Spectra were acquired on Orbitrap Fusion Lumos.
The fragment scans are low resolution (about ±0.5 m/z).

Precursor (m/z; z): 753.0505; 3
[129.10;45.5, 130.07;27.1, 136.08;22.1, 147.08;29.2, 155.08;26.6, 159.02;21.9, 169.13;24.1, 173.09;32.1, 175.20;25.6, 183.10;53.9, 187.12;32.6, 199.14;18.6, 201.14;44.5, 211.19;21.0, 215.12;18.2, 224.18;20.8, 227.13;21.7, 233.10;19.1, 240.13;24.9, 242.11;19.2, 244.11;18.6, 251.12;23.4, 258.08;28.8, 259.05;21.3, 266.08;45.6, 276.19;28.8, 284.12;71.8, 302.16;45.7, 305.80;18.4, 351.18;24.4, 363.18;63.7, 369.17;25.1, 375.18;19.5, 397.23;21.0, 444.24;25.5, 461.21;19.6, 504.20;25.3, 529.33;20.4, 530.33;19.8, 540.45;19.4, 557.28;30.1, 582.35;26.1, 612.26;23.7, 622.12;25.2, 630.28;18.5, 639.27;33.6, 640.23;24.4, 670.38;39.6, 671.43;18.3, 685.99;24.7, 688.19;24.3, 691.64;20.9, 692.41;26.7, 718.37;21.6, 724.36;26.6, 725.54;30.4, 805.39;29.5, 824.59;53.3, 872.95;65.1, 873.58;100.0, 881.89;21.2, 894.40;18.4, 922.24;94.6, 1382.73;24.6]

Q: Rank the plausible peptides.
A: EATLPPVS[Phospho]PPKAALSVDEVEK (confidence 98%)

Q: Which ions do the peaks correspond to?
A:
  873.58 y16++
  922.24 y17++
  284.12 b3-H2O
  183.10 b2-H2O
  824.59 y16-H3PO4++ or y15++
  302.16 b3
  129.10 y1-H2O
  201.14 b2
  670.38 b13++
  173.09 a2
  805.39 y7
  147.08 y1
  258.08 y2-H2O
  276.19 y2
  504.20 y4
  1382.73 y13
  718.37 y6
  397.23 b4-H2O or y11+++
  375.18 y3

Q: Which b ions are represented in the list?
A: b2, b3 and b13.

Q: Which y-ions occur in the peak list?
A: y1, y2, y3, y4, y6, y7, y13, y16 and y17.

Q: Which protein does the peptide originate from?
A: Eukaryotic translation initiation factor 4 gamma 1 (Eif4g1, Q6NZJ6), residues 1224 to 1244.